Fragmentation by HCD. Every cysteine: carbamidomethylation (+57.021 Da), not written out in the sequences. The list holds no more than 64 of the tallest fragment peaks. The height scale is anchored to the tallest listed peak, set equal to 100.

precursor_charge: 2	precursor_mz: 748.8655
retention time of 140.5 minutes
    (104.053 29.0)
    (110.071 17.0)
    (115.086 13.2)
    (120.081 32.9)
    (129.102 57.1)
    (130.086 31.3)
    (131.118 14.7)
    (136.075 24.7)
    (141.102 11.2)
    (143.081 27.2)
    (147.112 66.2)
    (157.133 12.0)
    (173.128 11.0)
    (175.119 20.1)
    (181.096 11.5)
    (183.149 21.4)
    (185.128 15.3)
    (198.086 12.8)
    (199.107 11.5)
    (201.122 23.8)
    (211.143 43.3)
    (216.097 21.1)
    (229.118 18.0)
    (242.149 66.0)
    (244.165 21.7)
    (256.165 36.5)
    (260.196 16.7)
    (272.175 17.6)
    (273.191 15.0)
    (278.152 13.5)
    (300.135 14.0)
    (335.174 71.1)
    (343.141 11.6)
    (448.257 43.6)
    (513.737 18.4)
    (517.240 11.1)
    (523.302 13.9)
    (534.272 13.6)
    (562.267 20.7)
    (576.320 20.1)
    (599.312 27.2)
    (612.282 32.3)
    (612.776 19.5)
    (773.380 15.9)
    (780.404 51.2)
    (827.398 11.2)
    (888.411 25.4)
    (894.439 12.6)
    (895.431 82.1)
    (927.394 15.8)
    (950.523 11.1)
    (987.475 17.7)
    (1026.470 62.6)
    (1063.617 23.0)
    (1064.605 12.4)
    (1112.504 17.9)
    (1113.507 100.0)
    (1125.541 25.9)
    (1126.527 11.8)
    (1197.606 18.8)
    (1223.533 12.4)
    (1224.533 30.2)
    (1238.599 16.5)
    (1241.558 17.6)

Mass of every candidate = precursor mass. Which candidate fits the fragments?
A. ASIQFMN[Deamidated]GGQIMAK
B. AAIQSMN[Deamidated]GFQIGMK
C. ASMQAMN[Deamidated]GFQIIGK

Result: B, AAIQSMN[Deamidated]GFQIGMK.

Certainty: high
Annotation: 104.05: imm(M); 115.09: a2; 120.08: imm(F); 129.10: y1-H2O; 130.09: y1-NH3; 143.08: b2; 147.11: y1; 157.13: int. AI-CO; 185.13: int. AI; 198.09: int. QS-H2O; 216.10: int. QS; 242.15: int. IQ; 256.17: b3; 278.15: y2; 335.17: y3; 448.26: y4; 513.74: y9²⁺; 576.32: y5; 612.28: y11-H2O²⁺; 612.78: y11-NH3²⁺; 780.40: y7; 895.43: y8; 1026.47: y9; 1113.51: y10; 1224.53: y11-NH3; 1241.56: y11